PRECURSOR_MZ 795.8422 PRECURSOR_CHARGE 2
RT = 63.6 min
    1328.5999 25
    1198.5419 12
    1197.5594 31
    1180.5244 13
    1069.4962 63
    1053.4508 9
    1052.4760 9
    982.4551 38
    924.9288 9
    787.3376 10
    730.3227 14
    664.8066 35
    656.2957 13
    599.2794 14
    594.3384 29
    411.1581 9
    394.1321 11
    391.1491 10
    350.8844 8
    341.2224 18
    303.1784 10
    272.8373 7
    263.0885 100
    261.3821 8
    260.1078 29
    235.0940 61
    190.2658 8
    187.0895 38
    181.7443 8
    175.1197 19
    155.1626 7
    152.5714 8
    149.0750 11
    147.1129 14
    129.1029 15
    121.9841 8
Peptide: MMMQSGESDRQYK (almost certain)
PTMs: none; Calculated monoisotopic mass: 1589.6636 Da; Share of listed intensity explained: 73%; Cleavages seen: 7 of 12; Source protein: ADP/ATP translocase 4 (Slc25a31, Q3V132); Organism: Mus musculus; Residues the ladder does not order: G6-D9, R10-Y12
Peak annotations: y1 147.1129, y4 594.3384, y8 982.4551, y9 1069.4962, y10 1197.5594, y10++ 599.2794, y11 1328.5999, y11++ 664.8066, y12++ 730.3227, b2 263.0885, b3 394.1321, y1-H2O 129.1029, y9-NH3 1052.4760, y10-NH3 1180.5244, y11-NH3++ 656.2957, a2 235.0940, p-NH3++ 787.3376, internal MQ 260.1078, internal MMQ 391.1491

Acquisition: In terms of species, the sample is from Mus musculus. Digested with trypsin. Measured on Q Exactive Plus (HCD).